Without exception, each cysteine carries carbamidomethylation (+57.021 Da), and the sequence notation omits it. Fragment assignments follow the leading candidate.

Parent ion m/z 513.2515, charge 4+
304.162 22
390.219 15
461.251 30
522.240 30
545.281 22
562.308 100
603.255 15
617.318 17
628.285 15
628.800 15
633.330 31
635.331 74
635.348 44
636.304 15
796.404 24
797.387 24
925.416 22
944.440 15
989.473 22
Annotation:
ion	m/z
y3 +QSR	390.219
y4 +A	461.251
y5 +T	562.308
y6 +A	633.330
y7 +Y	796.404
b5	522.240
b6 +I	635.331
y8-H2O	925.416
b6-H2O	617.318
b11-H2O^2+	545.281
Peptide matches:
* AANHQIIGSSQM[+15.9949]YATAQSR, probability 90%
PTMs: oxidation on M12
Formula: C84H136N28O30S
Precursor error: +3.5 ppm
Measured neutral mass: 2048.977 Da

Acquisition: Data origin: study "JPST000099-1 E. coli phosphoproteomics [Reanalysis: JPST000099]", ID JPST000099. The sample analysed here came from Escherichia coli. The sample: extract: phosphopeptide enrichment. Proteins were proteolysed with trypsin. MS instrument: TripleTOF 5600.